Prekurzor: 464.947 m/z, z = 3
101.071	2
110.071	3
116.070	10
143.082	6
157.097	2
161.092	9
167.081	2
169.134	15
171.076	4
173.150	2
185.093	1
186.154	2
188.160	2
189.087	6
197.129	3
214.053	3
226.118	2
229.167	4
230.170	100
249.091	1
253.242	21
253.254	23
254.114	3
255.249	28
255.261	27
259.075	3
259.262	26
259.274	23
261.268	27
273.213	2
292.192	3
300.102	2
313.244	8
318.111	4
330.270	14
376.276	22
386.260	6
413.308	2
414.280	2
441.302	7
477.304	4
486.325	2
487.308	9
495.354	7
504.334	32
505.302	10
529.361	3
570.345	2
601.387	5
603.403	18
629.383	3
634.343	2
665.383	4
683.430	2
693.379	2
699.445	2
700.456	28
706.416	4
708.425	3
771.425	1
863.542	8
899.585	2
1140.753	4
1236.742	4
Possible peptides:
  STM[Oxidation]K[TMT6plex]PVQK[TMT6plex], probability 99%
PTMs: oxidation on M3, a TMT 6/10/11-plex tag on K4 and a TMT 6/10/11-plex tag on K8; Chemical formula: C55[13C]8H111N13[15N]2O17S; Calculated mass: 1391.8212 Da; Intensity explained: 43%; Cleavages seen: 6 of 7; Precursor neutral mass: 1391.819 Da; Residues the ladder does not order: S1-T2
Peak identities: 376.276 y1 +K[TMT6plex], 504.334 y2 +Q, 603.403 y3 +V, 700.456 y4 +P, 529.361 y5 2+ +K[TMT6plex], 189.087 b2 +ST, 693.379 b4 +M[Oxidation]K[TMT6plex], 486.325 y2-H2O, 487.308 y2-NH3, 683.430 y4-NH3, 1140.753 y6-CH4SO, 171.076 b2-H2O, 318.111 b3-H2O, 629.383 b4-CH4SO, 161.092 a2, 665.383 a4, 101.071 Imm-Q, 230.170 whole tag

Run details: Organism: Mytilus galloprovincialis. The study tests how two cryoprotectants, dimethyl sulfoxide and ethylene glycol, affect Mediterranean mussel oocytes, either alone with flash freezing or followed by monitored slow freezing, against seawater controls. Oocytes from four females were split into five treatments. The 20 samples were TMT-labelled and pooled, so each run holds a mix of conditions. Digest: trypsin. For these measurements the instrument was LTQ Orbitrap Elite.